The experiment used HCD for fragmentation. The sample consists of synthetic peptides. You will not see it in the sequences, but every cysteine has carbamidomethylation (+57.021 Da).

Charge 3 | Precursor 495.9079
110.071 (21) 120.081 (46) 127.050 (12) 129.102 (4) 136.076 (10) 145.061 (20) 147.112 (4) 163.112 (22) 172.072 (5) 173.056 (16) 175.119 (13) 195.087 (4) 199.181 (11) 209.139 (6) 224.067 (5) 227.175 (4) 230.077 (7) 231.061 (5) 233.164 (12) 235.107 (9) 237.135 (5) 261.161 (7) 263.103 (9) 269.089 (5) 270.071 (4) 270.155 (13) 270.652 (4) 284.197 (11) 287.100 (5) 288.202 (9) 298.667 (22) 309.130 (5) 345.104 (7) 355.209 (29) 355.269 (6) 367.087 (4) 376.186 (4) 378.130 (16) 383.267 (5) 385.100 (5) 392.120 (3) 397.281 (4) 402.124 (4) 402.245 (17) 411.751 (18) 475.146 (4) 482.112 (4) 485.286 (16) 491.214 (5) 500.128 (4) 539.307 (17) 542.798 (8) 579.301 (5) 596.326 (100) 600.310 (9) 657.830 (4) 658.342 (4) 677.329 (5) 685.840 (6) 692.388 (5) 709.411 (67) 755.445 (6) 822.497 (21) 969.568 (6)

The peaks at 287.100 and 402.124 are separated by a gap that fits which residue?
With a residue mass of 115.027, aspartate (D) matches the gap of 115.024.

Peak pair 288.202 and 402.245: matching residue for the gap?
The difference is 114.043, which corresponds to asparagine (N), residue mass 114.043.

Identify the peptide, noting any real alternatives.
DGNDDFLLGHNLR - very high

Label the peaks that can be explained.
596.33 -> y5+ | 709.41 -> y6+ | 120.08 -> immonium F | 355.21 -> y6++ | 298.67 -> y5++ | 822.50 -> y7+ | 110.07 -> immonium H | 145.06 -> a2+ | 411.75 -> y7++ | 539.31 -> y4+ | 402.25 -> y3+ | 173.06 -> b2+ | 378.13 -> internal DDF | 485.29 -> y8++ | 270.16 -> y4++ | 175.12 -> y1+ | 233.16 -> internal FL-CO | 199.18 -> internal LL-CO | 284.20 -> internal LLG | 235.11 -> internal DF-CO | 263.10 -> internal DF | 600.31 -> y10++ | 288.20 -> y2+ | 542.80 -> y9++ | 261.16 -> internal FL | 230.08 -> internal ND | 345.10 -> internal NDD | 969.57 -> y8+ | 685.84 -> y12++ | 269.09 -> b3-H2O+ | 579.30 -> y5-NH3+ | 385.10 -> b4-NH3+ | 491.21 -> internal DDFL | 309.13 -> internal GHN | 287.10 -> b3+ | 692.39 -> y6-NH3+ | 677.33 -> y12-NH3++ | 231.06 -> internal DD | 172.07 -> internal GN | 227.18 -> internal LL | 376.19 -> internal DFL | 195.09 -> internal GH | 270.07 -> b3-NH3+ | 500.13 -> b5-NH3+ | 402.12 -> b4+

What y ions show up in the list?
y1, y2, y3, y4, y5, y6, y7, y8, y9, y10 and y12.

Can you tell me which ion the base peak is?
The peak at m/z 596.326 is assigned to y5+, which represents the last 5 residues (GHNLR), charge 1+.

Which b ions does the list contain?
b2, b3 and b4.